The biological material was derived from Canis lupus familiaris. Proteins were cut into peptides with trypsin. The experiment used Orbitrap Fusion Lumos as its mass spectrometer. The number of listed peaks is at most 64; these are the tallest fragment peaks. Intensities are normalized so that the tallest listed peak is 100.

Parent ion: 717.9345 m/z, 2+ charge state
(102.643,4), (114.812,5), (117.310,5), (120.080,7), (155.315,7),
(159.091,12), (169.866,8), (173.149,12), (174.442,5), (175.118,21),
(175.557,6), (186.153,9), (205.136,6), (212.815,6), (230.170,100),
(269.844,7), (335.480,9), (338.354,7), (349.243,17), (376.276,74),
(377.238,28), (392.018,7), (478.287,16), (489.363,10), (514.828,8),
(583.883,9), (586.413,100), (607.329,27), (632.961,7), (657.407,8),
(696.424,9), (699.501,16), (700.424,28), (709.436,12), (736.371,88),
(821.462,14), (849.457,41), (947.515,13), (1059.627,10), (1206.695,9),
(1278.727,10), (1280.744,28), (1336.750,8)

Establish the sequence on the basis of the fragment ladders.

Converting the precursor at m/z 717.9345 (2+) to neutral mass gives 1433.854 Da.

From a start of water plus a proton (19.018), the y ions read from the C-terminal end:
y1 376.276: +357.258 = K(+229.16)
y2 489.363: +113.087 = L/I
y3 586.413: +97.050 = P
y4 699.501: +113.088 = L/I
What remains between the final y ion and the whole peptide (MH+)? 735.36 = an unread stretch

Stepping through the b ions from the N-terminus, beginning from a proton (1.007):
b1 377.238: +376.231 = F with the terminal +229.16
b2 478.287: +101.049 = T
b3 607.329: +129.042 = E
b4 736.371: +129.042 = E
b5 849.457: +113.086 = L/I
From the last b ion to the whole peptide (MH+, less water): 567.39 = an unread stretch

It matches (+229.16)-FTEEIPLK(+229.16), which is 1433.854 Da by calculation. These steps cannot tell L from I.

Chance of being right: 99%
Ion assignments:
120.080	immonium F
230.170	cleaved tag
349.243	a(1)
376.276	y(1)
377.238	b(1)
478.287	b(2)
489.363	y(2)
586.413	y(3)
607.329	b(3)
699.501	y(4)
736.371	b(4)
821.462	a(5)
849.457	b(5)